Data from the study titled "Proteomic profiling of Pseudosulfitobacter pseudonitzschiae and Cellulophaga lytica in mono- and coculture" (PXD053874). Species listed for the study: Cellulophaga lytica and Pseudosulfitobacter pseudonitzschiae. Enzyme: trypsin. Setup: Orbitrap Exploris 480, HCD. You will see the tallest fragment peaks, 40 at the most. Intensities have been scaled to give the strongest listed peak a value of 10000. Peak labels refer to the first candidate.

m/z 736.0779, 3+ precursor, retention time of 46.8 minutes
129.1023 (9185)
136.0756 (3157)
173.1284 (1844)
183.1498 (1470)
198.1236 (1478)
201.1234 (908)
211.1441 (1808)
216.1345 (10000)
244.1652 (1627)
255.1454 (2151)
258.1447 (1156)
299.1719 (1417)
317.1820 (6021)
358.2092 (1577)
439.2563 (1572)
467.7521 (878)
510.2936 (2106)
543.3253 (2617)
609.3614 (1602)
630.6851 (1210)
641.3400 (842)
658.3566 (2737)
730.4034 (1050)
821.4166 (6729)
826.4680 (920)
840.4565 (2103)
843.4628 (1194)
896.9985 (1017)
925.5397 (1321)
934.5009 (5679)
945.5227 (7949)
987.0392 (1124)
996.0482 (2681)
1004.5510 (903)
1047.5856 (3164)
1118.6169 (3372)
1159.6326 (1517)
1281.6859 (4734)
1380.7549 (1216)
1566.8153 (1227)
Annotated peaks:
- y2+, 244.1652
- y3+, 358.2092
- y5+, 543.3253
- y6+, 658.3566
- y7+, 821.4166
- y8+, 934.5009
- y8++, 467.7521
- y9+, 1047.5856
- y10+, 1118.6169
- y11+, 1281.6859
- y11++, 641.3400
- y12+, 1380.7549
- y14+, 1566.8153
- y15++, 840.4565
- y16++, 896.9985
- y17++, 945.5227
- y17+++, 630.6851
- y18++, 996.0482
- b2+, 216.1345
- b3+, 317.1820
- b8+, 826.4680
- b9+, 925.5397
- b11+, 1159.6326
- y1-H2O+, 129.1023
- y18-H2O++, 987.0392
- b2-H2O+, 198.1236
- b3-H2O+, 299.1719
- b5-NH3+, 510.2936
- precursor-NH3+++, 730.4034
- int PI-CO, 183.1498
- int PI, 211.1441
- int PIID, 439.2563
- int PIIDAV, 609.3614
- imm Y, 136.0756
Peptide: SKTPIIDAVYAILYDGKNPK
Confidence: near certain, 99%
Mods: none | Formula: C102H164N24O30 | Theoretical neutral mass: 2205.2045 Da | Precursor error: +3.3 ppm | Intensity explained: 92% | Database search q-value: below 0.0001 | Protein: Glycerol-3-phosphate dehydrogenase (Celly_1103, F0RFI4) | Location: 303-322 | Taxon: Cellulophaga lytica | Neutral mass: 2205.212 Da